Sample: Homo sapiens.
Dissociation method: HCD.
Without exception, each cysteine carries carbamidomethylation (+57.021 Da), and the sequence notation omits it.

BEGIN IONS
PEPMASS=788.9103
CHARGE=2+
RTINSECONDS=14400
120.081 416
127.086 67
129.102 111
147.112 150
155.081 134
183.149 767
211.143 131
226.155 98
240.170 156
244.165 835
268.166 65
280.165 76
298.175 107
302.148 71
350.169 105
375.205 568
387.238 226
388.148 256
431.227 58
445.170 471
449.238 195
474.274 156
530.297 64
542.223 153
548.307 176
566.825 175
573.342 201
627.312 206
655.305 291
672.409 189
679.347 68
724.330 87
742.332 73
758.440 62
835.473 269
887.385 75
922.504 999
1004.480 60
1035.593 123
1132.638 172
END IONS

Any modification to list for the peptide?
Yes. Reportable: cyclisation to pyroglutamate on the N-terminus.

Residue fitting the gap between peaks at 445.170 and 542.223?
The difference is 97.053, which corresponds to proline (P), residue mass 97.053.

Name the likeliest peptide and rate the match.
(pyro)-QEFGPISYVVVMPK
Estimated probability: 0.99

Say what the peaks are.
147.112 y1, 244.165 y2, 375.205 y3, 474.274 y4, 573.342 y5, 672.409 y6, 835.473 y7, 922.504 y8, 1035.593 y9, 1132.638 y10, 566.825 y10++, 388.148 b3, 445.170 b4, 542.223 b5, 655.305 b6, 742.332 b7, 129.102 y1-H2O, 226.155 y2-H2O, 724.330 b7-H2O, 887.385 b8-H2O, 627.312 a6, 127.086 int. GP-CO, 155.081 int. GP, 183.149 int. PI-CO, 211.143 int. PI, 268.166 int. GPI, 280.165 int. PIS-H2O, 298.175 int. PIS, 302.148 int. FGP, 350.169 int. SYV, 449.238 int. SYVV, 120.081 imm. F

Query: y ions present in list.
y1, y2, y3, y4, y5, y6, y7, y8, y9 and y10.

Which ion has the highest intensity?
The ion y8 gives the peak at m/z 922.504; it corresponds to the last 8 residues (SYVVVMPK), charge 1+.

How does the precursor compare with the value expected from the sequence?
Error in ppm: +3.4 (calculated m/z 788.9076).

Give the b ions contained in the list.
b3, b4, b5, b6 and b7.